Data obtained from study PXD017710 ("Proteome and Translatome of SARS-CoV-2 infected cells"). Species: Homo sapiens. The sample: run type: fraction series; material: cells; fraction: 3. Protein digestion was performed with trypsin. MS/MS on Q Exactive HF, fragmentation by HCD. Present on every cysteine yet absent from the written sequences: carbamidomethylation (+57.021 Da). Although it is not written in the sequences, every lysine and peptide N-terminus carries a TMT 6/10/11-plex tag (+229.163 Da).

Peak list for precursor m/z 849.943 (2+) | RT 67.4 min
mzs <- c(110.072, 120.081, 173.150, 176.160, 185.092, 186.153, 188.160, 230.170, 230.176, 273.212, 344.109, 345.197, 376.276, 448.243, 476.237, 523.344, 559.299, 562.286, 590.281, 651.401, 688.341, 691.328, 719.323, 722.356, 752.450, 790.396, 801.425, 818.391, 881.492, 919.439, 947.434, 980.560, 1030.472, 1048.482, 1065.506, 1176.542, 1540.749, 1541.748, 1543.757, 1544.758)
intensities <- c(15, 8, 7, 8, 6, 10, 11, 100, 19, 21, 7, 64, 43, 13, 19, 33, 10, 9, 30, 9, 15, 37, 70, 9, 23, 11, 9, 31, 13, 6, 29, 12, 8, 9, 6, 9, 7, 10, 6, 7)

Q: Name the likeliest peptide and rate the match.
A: DMNEVETQFK
Match confidence: very high

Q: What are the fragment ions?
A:
230.170,cleaved tag
719.323,b4
345.197,b1
376.276,y1
691.328,a4
523.344,y2
818.391,b5
590.281,b3
947.434,b6
752.450,y4
476.237,b2
448.243,a2
881.492,y5
980.560,y6
790.396,a5
651.401,y3
1048.482,b7
1176.542,b8
562.286,a3
120.081,immonium F
1030.472,b7-H2O
919.439,a6

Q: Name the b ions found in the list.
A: b1, b2, b3, b4, b5, b6, b7 and b8.

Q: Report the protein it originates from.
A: Endoplasmic reticulum aminopeptidase 1 (ERAP1, Q9NZ08), residues 691 to 700.

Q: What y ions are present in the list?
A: y1, y2, y3, y4, y5 and y6.

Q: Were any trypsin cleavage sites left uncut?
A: Zero missed sites.